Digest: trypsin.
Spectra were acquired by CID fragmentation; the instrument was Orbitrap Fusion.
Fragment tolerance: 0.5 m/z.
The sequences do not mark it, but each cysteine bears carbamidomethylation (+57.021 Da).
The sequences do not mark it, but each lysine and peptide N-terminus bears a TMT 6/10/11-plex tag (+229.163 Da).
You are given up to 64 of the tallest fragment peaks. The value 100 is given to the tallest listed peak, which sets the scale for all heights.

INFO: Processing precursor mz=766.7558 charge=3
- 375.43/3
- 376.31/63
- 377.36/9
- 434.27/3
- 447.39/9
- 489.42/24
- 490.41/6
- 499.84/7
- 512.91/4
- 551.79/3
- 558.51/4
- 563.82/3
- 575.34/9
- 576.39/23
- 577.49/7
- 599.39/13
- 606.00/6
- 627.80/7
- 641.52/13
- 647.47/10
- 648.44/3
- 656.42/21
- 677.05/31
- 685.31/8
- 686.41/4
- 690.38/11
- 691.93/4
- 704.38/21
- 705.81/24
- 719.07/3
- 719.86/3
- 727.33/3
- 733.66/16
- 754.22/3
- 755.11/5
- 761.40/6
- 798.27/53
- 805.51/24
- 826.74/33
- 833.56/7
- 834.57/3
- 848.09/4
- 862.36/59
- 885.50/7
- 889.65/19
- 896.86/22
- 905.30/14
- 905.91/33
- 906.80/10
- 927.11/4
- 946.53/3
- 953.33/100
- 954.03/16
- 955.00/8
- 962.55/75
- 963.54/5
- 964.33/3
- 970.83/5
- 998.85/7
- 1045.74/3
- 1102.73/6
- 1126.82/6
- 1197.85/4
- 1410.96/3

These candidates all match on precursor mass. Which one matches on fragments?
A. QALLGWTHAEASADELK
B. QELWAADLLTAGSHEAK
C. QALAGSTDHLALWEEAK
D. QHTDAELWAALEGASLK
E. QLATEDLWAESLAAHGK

Answer: D
b and y ions with a match: 7 for A, 6 for B, 8 for C, 17 for D and 3 for E.

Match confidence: almost certain, 99%
Annotation: 376.31 [y1]; 862.36 [b14^2]; 798.27 [b12^2]; 826.74 [b13^2]; 905.91 [b15^2]; 677.05 [b10^2]; 489.42 [y2]; 576.39 [y3]; 704.38 [y5]; 733.66 [b11^2]; 641.52 [b9^2]; 647.47 [y4]; 377.36 [y1+i]; 447.39 [b6-H2O^2]; 577.49 [y3+i]; 833.56 [y6]; 490.41 [y2+i]; 606.00 [b8^2]; 558.51 [y3-H2O]; 512.91 [b7^2]; 648.44 [y4+i]; 834.57 [y6+i]; 946.53 [y7]